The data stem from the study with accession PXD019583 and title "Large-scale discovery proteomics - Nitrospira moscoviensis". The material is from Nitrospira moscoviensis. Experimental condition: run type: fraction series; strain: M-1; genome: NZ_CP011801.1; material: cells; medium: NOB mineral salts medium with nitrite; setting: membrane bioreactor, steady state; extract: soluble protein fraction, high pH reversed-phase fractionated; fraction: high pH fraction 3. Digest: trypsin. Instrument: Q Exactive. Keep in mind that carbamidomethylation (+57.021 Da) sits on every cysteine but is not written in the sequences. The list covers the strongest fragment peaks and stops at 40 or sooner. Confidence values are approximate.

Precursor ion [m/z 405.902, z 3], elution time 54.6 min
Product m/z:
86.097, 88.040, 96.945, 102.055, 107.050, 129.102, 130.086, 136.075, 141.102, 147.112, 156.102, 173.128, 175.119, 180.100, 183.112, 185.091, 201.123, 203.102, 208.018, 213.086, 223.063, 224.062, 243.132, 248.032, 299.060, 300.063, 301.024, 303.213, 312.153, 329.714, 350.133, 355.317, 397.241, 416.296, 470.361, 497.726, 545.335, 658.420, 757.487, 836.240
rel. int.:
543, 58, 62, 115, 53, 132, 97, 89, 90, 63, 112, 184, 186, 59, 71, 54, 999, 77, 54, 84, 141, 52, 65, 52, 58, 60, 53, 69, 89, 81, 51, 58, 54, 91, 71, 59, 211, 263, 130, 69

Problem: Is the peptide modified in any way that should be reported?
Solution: None.

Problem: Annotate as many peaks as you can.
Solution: 175.12 [y1 +R], 303.21 [y2 +K], 416.30 [y3 +I], 545.34 [y4 +E], 658.42 [y5 +L], 329.71 [y5^2], 757.49 [y6 +V], 88.04 [a1], 201.12 [a2], 243.13 [internal-IE], 86.10 [Imm-L/I], 102.06 [Imm-E]

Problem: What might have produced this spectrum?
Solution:
1. DIETVLEIKR (prob. 99%)

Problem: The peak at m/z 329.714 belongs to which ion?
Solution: m/z 329.714 is labelled y5^2, which refers to the last 5 residues (LEIKR), charge 2+.

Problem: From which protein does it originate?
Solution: Transcriptional regulator, MerR family (NITMOv2_4462, A0A0K2GIS1), residues 55 to 64.